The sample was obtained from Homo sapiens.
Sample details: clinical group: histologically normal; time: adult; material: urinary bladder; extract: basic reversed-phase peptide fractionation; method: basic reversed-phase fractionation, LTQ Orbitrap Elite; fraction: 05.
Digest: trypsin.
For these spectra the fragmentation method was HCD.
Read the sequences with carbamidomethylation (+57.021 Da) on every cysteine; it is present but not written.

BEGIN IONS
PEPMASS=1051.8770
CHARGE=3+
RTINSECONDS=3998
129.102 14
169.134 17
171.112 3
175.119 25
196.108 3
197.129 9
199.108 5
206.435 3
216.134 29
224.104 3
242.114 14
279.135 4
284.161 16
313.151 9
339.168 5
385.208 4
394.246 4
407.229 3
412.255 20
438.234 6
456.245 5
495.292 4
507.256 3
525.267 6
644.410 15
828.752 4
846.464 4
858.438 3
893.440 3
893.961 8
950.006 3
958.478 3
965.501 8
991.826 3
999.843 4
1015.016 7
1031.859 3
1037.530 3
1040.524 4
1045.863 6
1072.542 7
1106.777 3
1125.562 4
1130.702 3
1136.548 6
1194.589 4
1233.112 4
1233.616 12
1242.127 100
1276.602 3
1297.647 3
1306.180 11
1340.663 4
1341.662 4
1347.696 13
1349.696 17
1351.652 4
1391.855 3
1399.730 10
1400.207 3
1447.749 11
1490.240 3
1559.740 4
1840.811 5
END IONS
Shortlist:
#1 GTTPVSKPLEDIEARPDMQLESDLKLDR, probability 0.90
Modified residues: none; Calculated monoisotopic mass: 3152.6023 Da; Precursor error: +2.2 ppm; Matched intensity: 76%; Protein: Supervillin (SVIL, O95425); Location: 1242-1269; Organism: Homo sapiens; Neutral mass: 3152.609 Da; Residues whose order the peaks leave open: G1-T3, P4-V5, P8-E10, R15-D17, M18-E21, S22-D23, L24-D27
Interpreted peaks: 169.134 = internal PV-CO | 171.112 = internal TP-CO | 175.119 = y1 | 197.129 = internal PV | 199.108 = internal TP | 216.134 = internal SK | 242.114 = b3-H2O | 284.161 = internal PVS | 339.168 = b4-H2O | 385.208 = internal TPVS | 412.255 = internal PVSK | 438.234 = b5-H2O | 456.245 = b5 | 525.267 = b6-H2O | 644.410 = y5 | 846.464 = y7 | 858.438 = y14++ | 893.961 = y15++ | 958.478 = y16++ | 965.501 = y25+++ | 1015.016 = y17++ | 1045.863 = prec-H2O+++ | 1072.542 = y18++ | 1125.562 = b11 | 1233.112 = y21-H2O++ | 1233.616 = y21-NH3++ | 1242.127 = y21++ | 1297.647 = y22-NH3++ | 1306.180 = y22++ | 1340.663 = y23-H2O++ | 1347.696 = y11 | 1349.696 = y23++ | 1447.749 = y25++ | 1490.240 = b27++